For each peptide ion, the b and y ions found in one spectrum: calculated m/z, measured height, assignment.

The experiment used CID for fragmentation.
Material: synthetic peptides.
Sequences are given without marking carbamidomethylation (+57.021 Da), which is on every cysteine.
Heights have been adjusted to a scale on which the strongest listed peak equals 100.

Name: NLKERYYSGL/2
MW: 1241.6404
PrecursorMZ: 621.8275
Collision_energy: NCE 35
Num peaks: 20
189.123 3 y2
228.134 11 b2
276.155 8 y3
356.229 6 b3
402.722 1 b6^2
439.219 6 y4
484.253 10 b7^2
485.272 16 b4
508.264 100 y8^2
527.769 27 b8^2
556.280 28 b9^2
564.806 59 y9^2
602.282 4 y5
641.373 10 b5
758.383 37 y6
804.436 13 b6
887.426 93 y7
967.500 23 b7
1015.521 56 y8
1054.532 3 b8

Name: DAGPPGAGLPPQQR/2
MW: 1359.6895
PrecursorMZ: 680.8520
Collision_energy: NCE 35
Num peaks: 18
303.178 1 y2
341.146 1 b4
438.198 2 b5
495.220 2 b6
528.289 3 y4
559.309 28 y11^2
566.257 9 b7
587.820 31 y12^2
623.278 5 b8
625.342 100 y5
736.362 64 b9
738.426 4 y6
795.447 18 y7
833.415 3 b10
866.484 2 y8
1020.559 5 y10
1058.526 2 b12
1186.585 3 b13

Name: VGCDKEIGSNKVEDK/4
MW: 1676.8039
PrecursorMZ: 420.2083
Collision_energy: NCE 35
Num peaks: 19
157.097 1 b2
245.629 1 y4^2
262.140 4 y2
345.150 1 b6^2
391.182 3 y3
401.692 3 b7^2
410.214 2 y7^2
430.203 2 b8^2
438.725 15 y8^2
454.568 2 y12^3
472.898 2 b13^3
490.251 2 y4
495.267 6 y9^2
507.912 11 y13^3
511.240 2 b14^3
526.919 100 y14^3
560.250 3 b5
594.788 1 b11^2
689.292 2 b6

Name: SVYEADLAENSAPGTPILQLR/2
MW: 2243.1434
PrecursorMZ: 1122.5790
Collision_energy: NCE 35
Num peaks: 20
416.262 2 y3
529.346 4 y4
739.482 22 y6
778.362 2 b7
840.530 2 y7
849.399 3 b8
897.552 2 y8
978.441 4 b9
994.604 100 y9
1029.529 1 y19^2
1065.641 11 y10
1092.484 4 b10
1152.674 5 y11
1179.516 7 b11
1250.554 21 b12
1266.716 6 y12
1395.759 5 y13
1466.796 3 y14
1505.675 7 b15
1715.812 2 b17

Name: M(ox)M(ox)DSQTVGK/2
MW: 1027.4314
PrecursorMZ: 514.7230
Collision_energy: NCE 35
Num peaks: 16
204.134 26 y2
295.078 14 b2
303.203 14 y3
367.688 7 y7^2
404.250 14 y4
410.105 14 b3
441.205 12 y8^2
497.137 100 b4
532.309 9 y5
619.341 30 y6
625.196 23 b5
726.243 5 b6
734.368 51 y7
825.312 16 b7
881.403 7 y8
882.333 5 b8

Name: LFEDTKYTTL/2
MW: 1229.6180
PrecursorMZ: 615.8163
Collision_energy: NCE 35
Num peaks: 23
233.150 62 y2
261.160 43 b2
334.197 3 y3
363.705 2 y6^2
367.690 2 b6^2
390.202 14 b3
449.221 3 b7^2
485.740 41 y8^2
497.261 10 y4
499.745 7 b8^2
505.229 13 b4
550.269 86 b9^2
559.274 20 y9^2
606.277 63 b5
625.356 10 y5
726.403 14 y6
734.372 12 b6
841.430 37 y7
897.435 5 b7
970.473 100 y8
998.483 25 b8
1099.531 13 b9
1117.541 10 y9

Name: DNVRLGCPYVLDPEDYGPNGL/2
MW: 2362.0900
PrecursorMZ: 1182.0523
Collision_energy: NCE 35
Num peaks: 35
400.219 6 y4
457.241 16 y5
485.247 5 b4
598.331 4 b5
620.304 14 y6
655.352 5 b6
735.331 5 y7
815.383 30 b7
864.373 1 y8
912.436 1 b8
953.936 2 b16^2
961.426 97 y9
982.446 3 b17^2
1017.983 7 y18^2
1030.973 2 b18^2
1067.517 8 y19^2
1075.499 23 b9
1076.453 60 y10
1087.994 11 b19^2
1116.505 18 b20^2
1124.539 15 y20^2
1174.567 8 b10
1189.537 2 y11
1287.651 72 b11
1288.606 62 y12
1402.678 100 b12
1499.731 1 b13
1548.722 20 y14
1628.774 8 b14
1708.752 3 y15
1743.801 11 b15
1765.774 4 y16
1878.858 2 y17
1906.864 17 b16
1963.885 8 b17

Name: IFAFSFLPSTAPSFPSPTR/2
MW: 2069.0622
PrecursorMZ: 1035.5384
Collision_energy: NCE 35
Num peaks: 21
557.304 10 y5
566.297 2 b5
679.359 6 y13^2
704.373 2 y6
713.366 11 b6
791.405 1 y7
826.450 21 b7
869.944 2 y16^2
888.457 37 y8
905.462 2 y17^2
923.503 1 b8
959.495 9 y9
1060.542 3 y10
1111.582 3 b10
1147.574 4 y11
1182.619 11 b11
1244.627 100 y12
1357.711 14 y13
1504.779 4 y14
1513.773 5 b14
1591.812 3 y15